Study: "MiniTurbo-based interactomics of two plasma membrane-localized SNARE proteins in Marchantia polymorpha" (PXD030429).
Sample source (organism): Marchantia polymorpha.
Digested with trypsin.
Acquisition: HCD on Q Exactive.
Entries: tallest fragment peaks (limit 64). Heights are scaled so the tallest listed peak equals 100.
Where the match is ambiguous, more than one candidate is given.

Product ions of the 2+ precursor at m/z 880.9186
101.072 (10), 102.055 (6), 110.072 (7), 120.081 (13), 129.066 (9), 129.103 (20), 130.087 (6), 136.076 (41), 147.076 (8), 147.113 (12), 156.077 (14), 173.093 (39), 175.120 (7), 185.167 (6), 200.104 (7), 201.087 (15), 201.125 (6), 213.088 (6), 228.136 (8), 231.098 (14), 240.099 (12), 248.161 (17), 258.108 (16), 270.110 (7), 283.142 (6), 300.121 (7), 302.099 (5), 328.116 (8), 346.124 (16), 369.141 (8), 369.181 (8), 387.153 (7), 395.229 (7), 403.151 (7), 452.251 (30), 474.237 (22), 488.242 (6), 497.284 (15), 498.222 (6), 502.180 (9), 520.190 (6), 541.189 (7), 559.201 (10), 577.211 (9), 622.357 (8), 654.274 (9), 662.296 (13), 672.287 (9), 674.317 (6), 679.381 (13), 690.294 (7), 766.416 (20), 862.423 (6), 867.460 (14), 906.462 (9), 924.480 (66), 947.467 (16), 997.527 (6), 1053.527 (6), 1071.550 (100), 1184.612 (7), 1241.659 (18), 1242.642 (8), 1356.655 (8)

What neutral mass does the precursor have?
1759.823 Da, the result of (m/z minus 1.00728) times 2.

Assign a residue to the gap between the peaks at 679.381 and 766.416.
The gap comes to 87.035. The residue that fits is serine (S), residue mass 87.032.

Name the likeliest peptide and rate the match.
SSTEDGIFGTSGGIGFTK
Confidence in the match: 99%

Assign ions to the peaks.
immonium E	102.06
immonium F	120.08
y1-18	129.10
y1-17	130.09
a2	147.08
y1	147.11
internal TE-18	213.09
internal GGI	228.14
internal TE	231.10
y2	248.16
b3-18	258.11
internal EDG	302.10
internal TED-18	328.12
internal TED	346.12
b4-18	387.15
y3	395.23
y4	452.25
b5-18	502.18
b5	520.19
b6-18	559.20
b6	577.21
y6	622.36
a7	662.30
b7-18	672.29
y7	679.38
b7	690.29
y8	766.42
y9	867.46
y10-18	906.46
y10	924.48
y11	1071.55
y13	1241.66

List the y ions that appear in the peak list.
y1, y2, y3, y4, y6, y7, y8, y9, y10, y11 and y13.